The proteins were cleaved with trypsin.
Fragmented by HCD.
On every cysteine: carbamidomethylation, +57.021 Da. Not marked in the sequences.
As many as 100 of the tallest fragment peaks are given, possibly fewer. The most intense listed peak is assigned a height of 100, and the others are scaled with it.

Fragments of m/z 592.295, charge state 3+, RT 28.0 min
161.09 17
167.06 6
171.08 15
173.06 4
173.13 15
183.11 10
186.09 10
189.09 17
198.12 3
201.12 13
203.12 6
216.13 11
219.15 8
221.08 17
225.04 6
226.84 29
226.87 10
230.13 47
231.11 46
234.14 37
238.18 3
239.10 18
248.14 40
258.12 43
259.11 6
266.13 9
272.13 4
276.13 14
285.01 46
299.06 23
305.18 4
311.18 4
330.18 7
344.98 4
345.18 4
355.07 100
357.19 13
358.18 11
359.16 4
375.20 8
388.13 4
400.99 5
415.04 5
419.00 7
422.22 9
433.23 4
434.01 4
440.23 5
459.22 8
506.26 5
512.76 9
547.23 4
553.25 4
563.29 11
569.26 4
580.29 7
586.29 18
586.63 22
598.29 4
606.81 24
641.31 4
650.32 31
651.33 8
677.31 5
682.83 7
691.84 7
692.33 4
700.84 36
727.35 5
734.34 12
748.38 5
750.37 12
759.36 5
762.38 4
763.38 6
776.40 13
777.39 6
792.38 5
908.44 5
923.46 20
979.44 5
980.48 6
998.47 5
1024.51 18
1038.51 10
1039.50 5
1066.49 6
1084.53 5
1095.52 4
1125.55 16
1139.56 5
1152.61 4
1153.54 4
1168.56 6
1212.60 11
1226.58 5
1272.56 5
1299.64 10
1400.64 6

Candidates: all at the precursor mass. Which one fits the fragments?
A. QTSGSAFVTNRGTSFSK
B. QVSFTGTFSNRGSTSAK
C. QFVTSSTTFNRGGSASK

It is C, QFVTSSTTFNRGGSASK. b and y ions that find a matching peak: 1 for A, 4 for B and 18 for C.

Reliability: 0.99
Annotation:
m/z 258.12: b2-H2O
m/z 248.14: a2
m/z 234.14: y2
m/z 700.84: y14(2+)
m/z 650.32: b6
m/z 606.81: y12(2+)
m/z 586.63: precursor-NH3(3+)
m/z 923.46: y9
m/z 586.29: precursor-H2O(3+)
m/z 1024.51: y10
m/z 161.09: TS-CO internal
m/z 189.09: TS internal
m/z 1125.55: y11
m/z 173.13: VT-CO internal
m/z 171.08: TS-H2O internal
m/z 276.13: b2
m/z 776.40: y8
m/z 357.19: b3-H2O
m/z 201.12: VT internal
m/z 734.34: b7-NH3
m/z 750.37: y15(2+)
m/z 563.29: b5
m/z 1212.60: y12
m/z 358.18: b3-NH3
m/z 216.13: y2-H2O
m/z 1299.64: y13
m/z 183.11: VT-H2O internal
m/z 512.76: y10(2+)
m/z 459.22: b4-NH3
m/z 375.20: b3
m/z 691.84: y14-H2O(2+)
m/z 259.11: b2-NH3
m/z 506.26: y6
m/z 759.36: y8-NH3
m/z 727.35: b14-NH3(2+)
m/z 305.18: y3
m/z 692.33: b13(2+)
m/z 598.29: y12-NH3(2+)
m/z 1095.52: b10-H2O
m/z 641.31: y13-H2O(2+)